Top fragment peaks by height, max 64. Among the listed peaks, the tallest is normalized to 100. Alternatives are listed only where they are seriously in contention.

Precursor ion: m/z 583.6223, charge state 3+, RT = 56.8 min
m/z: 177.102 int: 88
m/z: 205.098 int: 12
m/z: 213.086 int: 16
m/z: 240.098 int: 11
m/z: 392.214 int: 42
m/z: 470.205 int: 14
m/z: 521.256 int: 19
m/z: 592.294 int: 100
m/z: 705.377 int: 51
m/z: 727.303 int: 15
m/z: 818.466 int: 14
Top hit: GFPDWAEQLIAESTGK [very likely]
Modified residues: none
Formula: C79H117N19O26
Error: +1.9 ppm
Bond coverage: 6 of 15
Species: Amycolatopsis mediterranei
Fragment assignments: 392.214 y4 | 521.256 y5 | 592.294 y6 | 705.377 y7 | 818.466 y8 | 205.098 b2 | 177.102 a2 | 213.086 PD internal | 470.205 PDWA internal | 727.303 PDWAEQ internal

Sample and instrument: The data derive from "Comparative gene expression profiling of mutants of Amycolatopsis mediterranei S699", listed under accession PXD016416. The sample was obtained from Amycolatopsis mediterranei S699. Sample conditions: material: cells. Cleavage enzyme: trypsin. The mass spectrometer was Q Exactive.